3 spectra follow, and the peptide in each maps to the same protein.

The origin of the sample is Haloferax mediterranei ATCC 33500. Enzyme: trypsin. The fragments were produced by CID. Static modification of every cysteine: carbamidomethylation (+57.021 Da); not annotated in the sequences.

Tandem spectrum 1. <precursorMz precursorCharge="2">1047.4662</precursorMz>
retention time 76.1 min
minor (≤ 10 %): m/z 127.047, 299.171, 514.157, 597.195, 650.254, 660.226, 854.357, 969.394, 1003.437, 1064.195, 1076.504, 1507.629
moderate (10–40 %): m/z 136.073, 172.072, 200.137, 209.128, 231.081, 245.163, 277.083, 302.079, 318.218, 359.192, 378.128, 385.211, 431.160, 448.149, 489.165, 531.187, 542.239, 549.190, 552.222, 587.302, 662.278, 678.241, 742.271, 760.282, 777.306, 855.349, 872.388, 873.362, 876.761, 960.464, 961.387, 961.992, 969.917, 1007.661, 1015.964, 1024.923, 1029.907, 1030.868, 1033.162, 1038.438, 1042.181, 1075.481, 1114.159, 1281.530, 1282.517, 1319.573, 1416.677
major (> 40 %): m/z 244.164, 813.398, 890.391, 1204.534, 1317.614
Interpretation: GNEM(ox)TEVIEDFPELDDPK
How sure: 99%
Peak assignments:
m/z 172.072: b2
m/z 244.164: y2
m/z 277.083: int(EM(ox))
m/z 359.192: y3
m/z 448.149: b4
m/z 531.187: b5-18
m/z 549.190: b5
m/z 587.302: y5
m/z 660.226: b6-18
m/z 678.241: b6
m/z 760.282: b7-17
m/z 777.306: b7
m/z 813.398: y7
m/z 872.388: b8-18
m/z 873.362: b8-17
m/z 890.391: b8
m/z 960.464: y8
m/z 1075.481: y9
m/z 1204.534: y10
m/z 1281.530: b11
m/z 1317.614: y11
m/z 1416.677: y12
m/z 1507.629: b13

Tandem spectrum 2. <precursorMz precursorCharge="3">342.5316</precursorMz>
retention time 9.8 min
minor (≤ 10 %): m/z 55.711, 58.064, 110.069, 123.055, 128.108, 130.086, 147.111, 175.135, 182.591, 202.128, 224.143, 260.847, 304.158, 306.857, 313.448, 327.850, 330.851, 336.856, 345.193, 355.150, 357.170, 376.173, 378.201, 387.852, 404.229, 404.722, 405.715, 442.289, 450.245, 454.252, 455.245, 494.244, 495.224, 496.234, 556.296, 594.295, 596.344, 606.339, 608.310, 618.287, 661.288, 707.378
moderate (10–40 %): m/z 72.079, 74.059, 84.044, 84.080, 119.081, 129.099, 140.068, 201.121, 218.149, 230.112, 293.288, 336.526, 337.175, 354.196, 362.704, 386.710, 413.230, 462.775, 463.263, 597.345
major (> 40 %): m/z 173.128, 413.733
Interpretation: TVTQHQLAK
How sure: 99%
Peak assignments:
m/z 72.079: imm V
m/z 74.059: y1(2+)
m/z 84.044: imm Q-17
m/z 84.080: imm K-17
m/z 110.069: imm H
m/z 129.099: y1-18
m/z 130.086: y1-17
m/z 147.111: y1
m/z 173.128: a2
m/z 201.121: b2
m/z 218.149: y2
m/z 230.112: int(TQ)
m/z 336.526: precursor-18(3+)
m/z 336.856: precursor-17(3+)
m/z 354.196: y6-17(2+)
m/z 362.704: y6(2+)
m/z 404.229: y7-18(2+)
m/z 404.722: b7(2+)
m/z 413.230: y7(2+)
m/z 454.252: y8-17(2+)
m/z 495.224: int(TQHQ)
m/z 596.344: y5
m/z 707.378: y6-17

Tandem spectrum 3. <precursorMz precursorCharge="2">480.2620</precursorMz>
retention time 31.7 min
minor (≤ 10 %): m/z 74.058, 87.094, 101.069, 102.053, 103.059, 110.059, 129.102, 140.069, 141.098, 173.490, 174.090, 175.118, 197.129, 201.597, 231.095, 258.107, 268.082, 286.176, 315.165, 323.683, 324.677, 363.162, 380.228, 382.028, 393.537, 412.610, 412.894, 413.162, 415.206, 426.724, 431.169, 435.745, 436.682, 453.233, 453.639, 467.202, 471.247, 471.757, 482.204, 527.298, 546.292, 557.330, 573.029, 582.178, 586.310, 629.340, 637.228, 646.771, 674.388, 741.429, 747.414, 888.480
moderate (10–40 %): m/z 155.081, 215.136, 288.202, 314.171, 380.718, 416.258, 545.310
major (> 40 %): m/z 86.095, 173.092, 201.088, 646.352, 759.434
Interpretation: AEITEQLR
How sure: 99%
Peak assignments:
m/z 86.095: imm L/I
m/z 173.092: a2
m/z 175.118: y1
m/z 201.088: b2
m/z 258.107: int(EQ)
m/z 286.176: a3
m/z 288.202: y2
m/z 314.171: b3
m/z 315.165: y5-17(2+)
m/z 323.683: y5(2+)
m/z 380.228: y6(2+)
m/z 416.258: y3
m/z 435.745: y7-18(2+)
m/z 471.247: precursor-18(2+)
m/z 471.757: precursor-17(2+)
m/z 527.298: y4-18
m/z 545.310: y4
m/z 646.352: y5
m/z 741.429: y6-18
m/z 759.434: y6
m/z 888.480: y7

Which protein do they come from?
A-type ATP synthase subunit A (atpA, I3R1D1).

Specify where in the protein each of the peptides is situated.
TVTQHQLAK (245-253), GNEMTEVIEDFPELDDPK (269-286), AEITEQLR (576-583).

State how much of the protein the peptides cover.
Coverage: 35 of 586 residues, 6%.